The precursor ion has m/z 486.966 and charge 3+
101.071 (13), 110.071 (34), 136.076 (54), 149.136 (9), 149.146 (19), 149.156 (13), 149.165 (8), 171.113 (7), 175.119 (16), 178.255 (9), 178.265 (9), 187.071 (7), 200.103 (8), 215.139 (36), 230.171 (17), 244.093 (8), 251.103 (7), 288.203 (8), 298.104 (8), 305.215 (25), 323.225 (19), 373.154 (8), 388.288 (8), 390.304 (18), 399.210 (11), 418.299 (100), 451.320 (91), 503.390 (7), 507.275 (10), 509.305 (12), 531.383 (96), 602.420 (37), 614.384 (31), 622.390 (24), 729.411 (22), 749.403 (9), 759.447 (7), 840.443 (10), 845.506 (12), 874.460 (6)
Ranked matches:
1) (+304.21)-LIAQDYK(+304.21) (moderate, 65%)
2) (+304.21)-LLAQDYK(+304.21) (very weak, 35%)
Observed mass: 1457.876 Da
What each peak is for the first candidate:
| m/z | ion |
|---|---|
| 451.320 | y1 |
| 614.384 | y2 |
| 729.411 | y3 |
| 418.299 | b1 |
| 531.383 | b2 |
| 602.420 | b3 |
| 845.506 | b5 |
| 840.443 | y4-NH3 |
| 390.304 | a1 |
| 503.390 | a2 |
| 200.103 | int(AQ) |
| 244.093 | int(QD) |
| 101.071 | Imm-Q |
| 136.076 | Imm-Y |
| 305.215 | cleaved tag |

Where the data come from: The biological material was derived from Mus musculus. Conditions of this sample: material: heart. The peptides come from proteins digested with trypsin. MS instrument: Orbitrap Fusion Lumos | fragmentation: HCD.